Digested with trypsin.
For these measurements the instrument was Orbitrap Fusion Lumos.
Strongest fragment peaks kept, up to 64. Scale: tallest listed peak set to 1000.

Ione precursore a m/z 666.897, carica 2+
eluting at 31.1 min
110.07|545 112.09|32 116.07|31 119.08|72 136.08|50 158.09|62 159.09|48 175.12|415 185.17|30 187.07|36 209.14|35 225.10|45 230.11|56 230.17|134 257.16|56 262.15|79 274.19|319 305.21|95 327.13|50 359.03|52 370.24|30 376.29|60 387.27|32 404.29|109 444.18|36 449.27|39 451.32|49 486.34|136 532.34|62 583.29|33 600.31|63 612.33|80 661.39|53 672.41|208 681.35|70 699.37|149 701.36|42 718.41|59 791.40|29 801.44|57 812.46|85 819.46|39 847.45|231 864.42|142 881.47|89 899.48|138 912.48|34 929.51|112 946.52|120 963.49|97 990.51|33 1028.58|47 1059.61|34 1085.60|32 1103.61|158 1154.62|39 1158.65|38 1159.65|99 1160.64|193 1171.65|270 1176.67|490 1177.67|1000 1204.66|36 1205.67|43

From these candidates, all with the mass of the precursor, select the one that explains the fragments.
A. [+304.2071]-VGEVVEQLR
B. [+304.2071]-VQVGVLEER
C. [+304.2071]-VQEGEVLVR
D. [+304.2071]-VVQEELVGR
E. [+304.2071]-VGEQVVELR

Best fit: C

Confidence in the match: 0.99
Matched peaks: {"175.12": "y1", "274.19": "y2", "847.45": "b5", "672.41": "y6", "486.34": "y4", "946.52": "b6", "929.51": "y8", "404.29": "b1", "305.21": "whole tag", "158.09": "y1-NH3", "532.34": "b2", "376.29": "a1", "718.41": "b4", "801.44": "y7", "257.16": "y2-NH3", "661.39": "b3", "819.46": "a5", "444.18": "int. QEGE", "912.48": "y8-NH3", "1059.61": "b7", "387.27": "y3", "112.09": "imm R-NH3", "370.24": "y3-NH3"}
Another precursor seems to contribute: [+304.2071]-GSYSLSHVYTPNDVR (3+, m/z 667.01): b2 449.27, y5 600.31, b3 612.33, b4 699.37, y6 701.36, y7 864.42, b6 899.48, y8 963.49